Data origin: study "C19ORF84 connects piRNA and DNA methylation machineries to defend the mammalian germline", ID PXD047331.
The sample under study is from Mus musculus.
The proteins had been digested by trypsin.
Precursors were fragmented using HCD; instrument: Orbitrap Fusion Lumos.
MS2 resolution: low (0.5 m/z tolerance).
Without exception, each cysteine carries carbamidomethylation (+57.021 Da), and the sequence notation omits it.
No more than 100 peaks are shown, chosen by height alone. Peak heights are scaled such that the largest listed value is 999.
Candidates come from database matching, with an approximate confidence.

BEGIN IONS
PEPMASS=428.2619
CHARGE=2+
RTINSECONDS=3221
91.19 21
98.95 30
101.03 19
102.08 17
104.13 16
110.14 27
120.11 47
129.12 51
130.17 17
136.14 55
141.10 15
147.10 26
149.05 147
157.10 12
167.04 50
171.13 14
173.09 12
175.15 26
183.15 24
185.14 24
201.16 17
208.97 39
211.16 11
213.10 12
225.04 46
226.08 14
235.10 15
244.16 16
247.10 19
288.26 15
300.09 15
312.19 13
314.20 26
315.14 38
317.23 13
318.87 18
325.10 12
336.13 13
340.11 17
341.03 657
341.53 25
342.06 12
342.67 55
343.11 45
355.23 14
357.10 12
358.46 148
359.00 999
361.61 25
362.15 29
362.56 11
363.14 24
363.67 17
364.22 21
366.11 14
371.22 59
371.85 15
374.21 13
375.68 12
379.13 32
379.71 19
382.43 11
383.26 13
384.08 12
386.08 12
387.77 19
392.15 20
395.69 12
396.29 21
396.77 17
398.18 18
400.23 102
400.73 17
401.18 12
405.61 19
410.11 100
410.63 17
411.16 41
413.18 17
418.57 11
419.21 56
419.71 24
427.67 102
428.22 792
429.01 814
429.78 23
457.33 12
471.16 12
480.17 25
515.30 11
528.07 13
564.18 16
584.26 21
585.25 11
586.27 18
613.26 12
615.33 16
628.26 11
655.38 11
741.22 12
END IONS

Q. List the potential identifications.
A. LGVARPSR, very likely, 90%

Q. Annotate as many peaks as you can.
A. 175.15 y1 | 341.03 b4 | 359.00 y3